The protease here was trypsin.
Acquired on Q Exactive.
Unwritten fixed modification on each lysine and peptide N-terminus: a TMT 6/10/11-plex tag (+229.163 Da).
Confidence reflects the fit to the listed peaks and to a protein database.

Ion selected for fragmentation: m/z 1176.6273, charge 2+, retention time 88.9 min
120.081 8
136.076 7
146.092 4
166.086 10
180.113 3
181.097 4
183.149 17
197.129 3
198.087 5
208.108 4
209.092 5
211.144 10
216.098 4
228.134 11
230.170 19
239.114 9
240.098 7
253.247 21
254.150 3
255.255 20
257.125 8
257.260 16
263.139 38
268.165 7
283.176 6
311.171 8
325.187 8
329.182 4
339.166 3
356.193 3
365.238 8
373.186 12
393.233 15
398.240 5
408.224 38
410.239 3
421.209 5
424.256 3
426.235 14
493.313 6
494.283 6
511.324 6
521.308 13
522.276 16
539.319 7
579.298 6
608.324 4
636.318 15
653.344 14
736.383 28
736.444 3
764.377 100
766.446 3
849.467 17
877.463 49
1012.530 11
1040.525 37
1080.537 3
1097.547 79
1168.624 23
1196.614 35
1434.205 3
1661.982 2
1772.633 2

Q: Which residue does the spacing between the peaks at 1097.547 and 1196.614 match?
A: The residue matching the gap of 99.067 is valine (V), residue mass 99.068.

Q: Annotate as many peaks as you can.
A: y1 = 166.086, y2 = 263.139, b1 = 393.233, b2 = 522.276, b3 = 579.298, b4 = 636.318, b5 = 764.377, b6 = 877.463, b7 = 1040.525, b8 = 1097.547, b9 = 1196.614, y3-H2O = 373.186, a1 = 365.238, a2 = 494.283, a4 = 608.324, a5 = 736.383, a6 = 849.467, a7 = 1012.530, a9 = 1168.624, internal PL-CO = 183.149, internal VP = 197.129, internal GGT-H2O = 198.087, internal PL = 211.144, internal GGT = 216.098, internal VQ = 228.134, internal GVP = 254.150, internal QQ = 257.125, internal PLG = 268.165, internal PLGG = 325.187, internal LGGT = 329.182, internal VQQ = 356.193, internal PLGGT = 426.235, internal PLGGTI = 539.319, imm(F) = 120.081, imm(Y) = 136.076, tag ion = 230.170

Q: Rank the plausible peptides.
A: YEGGQIYGVPLGGTIVQQPF (prob. 99%)

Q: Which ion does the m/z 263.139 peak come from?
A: The peak at m/z 263.139 is the ion y2, which here means the last 2 residues (PF), charge 1+.